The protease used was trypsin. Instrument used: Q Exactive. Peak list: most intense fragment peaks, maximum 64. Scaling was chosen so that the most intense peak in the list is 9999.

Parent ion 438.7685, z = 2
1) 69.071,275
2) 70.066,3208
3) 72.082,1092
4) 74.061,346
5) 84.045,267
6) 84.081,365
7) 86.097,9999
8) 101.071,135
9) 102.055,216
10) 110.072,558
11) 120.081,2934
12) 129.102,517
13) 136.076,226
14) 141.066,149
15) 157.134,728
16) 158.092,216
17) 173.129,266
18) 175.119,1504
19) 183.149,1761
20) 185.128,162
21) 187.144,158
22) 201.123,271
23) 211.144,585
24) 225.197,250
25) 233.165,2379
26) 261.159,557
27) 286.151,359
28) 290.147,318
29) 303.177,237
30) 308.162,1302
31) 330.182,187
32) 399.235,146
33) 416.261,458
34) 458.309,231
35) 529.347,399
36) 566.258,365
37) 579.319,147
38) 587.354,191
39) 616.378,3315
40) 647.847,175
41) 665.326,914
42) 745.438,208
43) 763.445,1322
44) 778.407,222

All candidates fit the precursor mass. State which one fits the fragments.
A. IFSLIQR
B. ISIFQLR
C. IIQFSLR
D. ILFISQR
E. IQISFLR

The answer is IFSLIQR, option A. Looking at matched b and y ions, we get 7 for A, 4 for B, 2 for C, 3 for D and 2 for E.

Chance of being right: 99%
Labelled peaks: y1 175.119, y2 303.177, y3 416.261, y4 529.347, y5 616.378, y6 763.445, b2 261.159, y1-NH3 158.092, y2-NH3 286.151, y3-NH3 399.235, y6-H2O 745.438, b3-H2O 330.182, a2 233.165, int(SL-CO) 173.129, int(SL) 201.123, Q-NH3 immonium 84.045, L/I immonium 86.097, Q immonium 101.071, F immonium 120.081